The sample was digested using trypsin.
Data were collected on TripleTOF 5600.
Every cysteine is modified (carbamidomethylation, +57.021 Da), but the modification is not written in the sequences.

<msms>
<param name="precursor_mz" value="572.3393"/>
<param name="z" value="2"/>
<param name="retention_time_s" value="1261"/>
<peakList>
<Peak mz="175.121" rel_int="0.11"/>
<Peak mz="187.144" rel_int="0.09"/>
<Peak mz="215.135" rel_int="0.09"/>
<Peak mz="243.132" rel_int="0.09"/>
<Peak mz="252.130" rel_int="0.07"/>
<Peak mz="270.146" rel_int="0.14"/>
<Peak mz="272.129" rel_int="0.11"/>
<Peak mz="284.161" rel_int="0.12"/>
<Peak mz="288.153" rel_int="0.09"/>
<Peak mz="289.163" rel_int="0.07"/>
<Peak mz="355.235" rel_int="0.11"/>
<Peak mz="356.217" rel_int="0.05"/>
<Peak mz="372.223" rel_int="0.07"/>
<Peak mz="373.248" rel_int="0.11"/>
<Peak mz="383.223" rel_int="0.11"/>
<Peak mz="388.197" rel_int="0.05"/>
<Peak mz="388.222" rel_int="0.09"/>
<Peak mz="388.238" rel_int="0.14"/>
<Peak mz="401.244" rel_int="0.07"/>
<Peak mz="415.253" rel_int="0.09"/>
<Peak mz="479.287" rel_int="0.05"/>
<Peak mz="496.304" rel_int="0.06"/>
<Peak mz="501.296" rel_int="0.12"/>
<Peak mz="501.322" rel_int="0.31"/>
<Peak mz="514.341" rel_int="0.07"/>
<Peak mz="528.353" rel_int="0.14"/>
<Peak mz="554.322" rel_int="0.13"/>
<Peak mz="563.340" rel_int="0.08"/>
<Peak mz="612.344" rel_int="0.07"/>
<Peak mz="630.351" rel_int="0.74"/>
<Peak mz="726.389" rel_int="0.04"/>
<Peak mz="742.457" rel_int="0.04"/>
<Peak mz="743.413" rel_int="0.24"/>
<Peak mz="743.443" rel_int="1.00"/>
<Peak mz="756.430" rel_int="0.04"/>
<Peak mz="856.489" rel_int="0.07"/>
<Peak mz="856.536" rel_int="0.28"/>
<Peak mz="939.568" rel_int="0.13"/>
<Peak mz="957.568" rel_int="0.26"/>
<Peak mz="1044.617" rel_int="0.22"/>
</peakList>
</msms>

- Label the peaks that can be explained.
    175.121 y1
  289.163 y2
  501.322 y4
  630.351 y5
  743.443 y6
  372.223 y6²⁺
  856.536 y7
  957.568 y8
  479.287 y8²⁺
  1044.617 y9
  288.153 b3
  401.244 b4
  612.344 y5-H2O
  939.568 y8-H2O
  270.146 b3-H2O
  383.223 b4-H2O
  496.304 b5-H2O
  373.248 a4
  563.340 precursor-H2O²⁺
  356.217 internal IIE
  415.253 internal STII

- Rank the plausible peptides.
  1) VSTIIELVNR, high, 99%

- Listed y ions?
  y1, y2, y4, y5, y6, y7, y8 and y9.